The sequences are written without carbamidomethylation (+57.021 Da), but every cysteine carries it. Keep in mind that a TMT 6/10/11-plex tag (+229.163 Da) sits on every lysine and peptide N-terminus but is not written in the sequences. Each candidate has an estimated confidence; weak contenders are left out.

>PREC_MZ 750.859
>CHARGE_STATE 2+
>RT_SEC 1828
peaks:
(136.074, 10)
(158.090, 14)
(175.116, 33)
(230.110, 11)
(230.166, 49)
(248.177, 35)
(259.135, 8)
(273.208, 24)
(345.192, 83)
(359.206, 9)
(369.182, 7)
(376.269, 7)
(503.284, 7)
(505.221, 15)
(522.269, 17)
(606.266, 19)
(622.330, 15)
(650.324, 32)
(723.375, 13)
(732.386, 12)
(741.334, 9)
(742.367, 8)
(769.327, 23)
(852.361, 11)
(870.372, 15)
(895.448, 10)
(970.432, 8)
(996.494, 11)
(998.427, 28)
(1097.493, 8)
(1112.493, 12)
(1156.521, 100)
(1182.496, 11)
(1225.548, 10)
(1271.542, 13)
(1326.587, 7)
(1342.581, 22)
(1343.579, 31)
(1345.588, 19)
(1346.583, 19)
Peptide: N(deam)CTYTQVQTR (confident, 99%)
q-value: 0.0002
Observed mass: 1499.703 Da
Order not shown by the fragments: none
Annotated peaks: 175.116 [y1] | 503.284 [y4] | 732.386 [y6] | 895.448 [y7] | 996.494 [y8] | 1156.521 [y9] | 345.192 [b1] | 505.221 [b2] | 606.266 [b3] | 769.327 [b4] | 870.372 [b5] | 998.427 [b6] | 1097.493 [b7] | 1225.548 [b8] | 1326.587 [b9] | 158.090 [y1-NH3] | 259.135 [y2-NH3] | 852.361 [b5-H2O] | 741.334 [a4] | 970.432 [a6] | 230.110 [int(TQ)] | 136.074 [Y immonium] | 230.166 [whole tag]

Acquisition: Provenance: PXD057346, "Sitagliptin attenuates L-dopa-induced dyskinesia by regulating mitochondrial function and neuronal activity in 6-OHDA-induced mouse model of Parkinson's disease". This sample is of Mus musculus origin. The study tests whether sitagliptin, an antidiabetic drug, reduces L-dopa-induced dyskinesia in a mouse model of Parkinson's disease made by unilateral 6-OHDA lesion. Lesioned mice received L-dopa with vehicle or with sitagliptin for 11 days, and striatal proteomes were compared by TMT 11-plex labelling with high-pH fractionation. Experimental condition: run type: fraction series; material: striatum; mixed conditions: vehicle + L-dopa and sitagliptin + L-dopa; fraction: fraction 01. Protein digestion was performed with trypsin. These are HCD spectra acquired on Orbitrap Exploris 240.